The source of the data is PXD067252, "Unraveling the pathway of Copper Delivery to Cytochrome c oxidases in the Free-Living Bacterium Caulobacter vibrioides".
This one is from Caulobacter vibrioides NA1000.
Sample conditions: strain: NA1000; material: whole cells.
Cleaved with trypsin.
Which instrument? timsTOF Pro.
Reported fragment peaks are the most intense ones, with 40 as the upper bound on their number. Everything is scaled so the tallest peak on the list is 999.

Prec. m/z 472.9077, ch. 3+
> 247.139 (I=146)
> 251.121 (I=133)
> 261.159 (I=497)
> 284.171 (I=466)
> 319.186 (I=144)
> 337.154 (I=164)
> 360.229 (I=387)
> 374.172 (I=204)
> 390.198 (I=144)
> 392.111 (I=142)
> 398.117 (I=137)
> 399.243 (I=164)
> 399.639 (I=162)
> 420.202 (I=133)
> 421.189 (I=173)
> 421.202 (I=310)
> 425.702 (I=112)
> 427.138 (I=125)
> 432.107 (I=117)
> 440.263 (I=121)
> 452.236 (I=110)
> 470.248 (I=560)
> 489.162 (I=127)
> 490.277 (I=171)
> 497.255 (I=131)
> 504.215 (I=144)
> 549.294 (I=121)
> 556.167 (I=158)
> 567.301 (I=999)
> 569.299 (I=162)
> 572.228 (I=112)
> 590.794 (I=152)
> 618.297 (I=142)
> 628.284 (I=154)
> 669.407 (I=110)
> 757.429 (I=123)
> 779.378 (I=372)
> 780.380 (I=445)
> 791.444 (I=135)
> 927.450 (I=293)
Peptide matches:
1. VFIMFPDPWHK - high, 99%
Theoretical neutral mass: 1415.7060 Da; Precursor mass error: -3.3 ppm; Share of listed intensity explained: 36%; Backbone bonds with an ion: 5 of 10; Observed mass: 1415.701 Da
Identified fragments:
  284.171 y2+
  470.248 y3+
  567.301 y4+
  779.378 y6+
  390.198 y6++
  360.229 b3+
  452.236 y3-H2O+
  549.294 y4-H2O+